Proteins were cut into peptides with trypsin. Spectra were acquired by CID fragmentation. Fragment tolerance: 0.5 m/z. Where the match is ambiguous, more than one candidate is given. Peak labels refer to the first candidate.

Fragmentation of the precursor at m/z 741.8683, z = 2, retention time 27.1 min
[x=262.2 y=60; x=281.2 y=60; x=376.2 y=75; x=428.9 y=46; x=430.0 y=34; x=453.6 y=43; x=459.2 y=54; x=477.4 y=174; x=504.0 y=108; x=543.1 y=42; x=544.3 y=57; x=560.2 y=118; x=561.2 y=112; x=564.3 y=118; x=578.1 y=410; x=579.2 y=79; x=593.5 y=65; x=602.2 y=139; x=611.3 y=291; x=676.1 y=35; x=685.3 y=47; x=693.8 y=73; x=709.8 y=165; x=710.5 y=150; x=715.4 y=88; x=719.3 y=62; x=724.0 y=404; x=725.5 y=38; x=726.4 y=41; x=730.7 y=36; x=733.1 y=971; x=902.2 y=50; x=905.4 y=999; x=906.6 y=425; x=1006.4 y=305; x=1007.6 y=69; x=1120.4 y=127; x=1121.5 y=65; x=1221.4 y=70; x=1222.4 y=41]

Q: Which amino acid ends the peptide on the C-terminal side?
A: K, lysine.

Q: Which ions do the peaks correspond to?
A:
- 376.2: y1
- 477.4: y2
- 564.3: y3
- 905.4: y6
- 1006.4: y7
- 504.0: y7++
- 1120.4: y8
- 1221.4: y9
- 611.3: y9++
- 262.2: b2
- 578.1: b5
- 602.2: y9-H2O++
- 560.2: b5-H2O
- 902.2: b8-NH3
- 733.1: prec-H2O++
- 579.2: b5 13C
- 1121.5: y8 13C
- 1222.4: y9 13C

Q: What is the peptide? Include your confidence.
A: NFTNTPDESTK(+229.16) - 0.99

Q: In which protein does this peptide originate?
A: Protein IMPACT (Impact, O55091, Mus musculus), residues 292 to 302.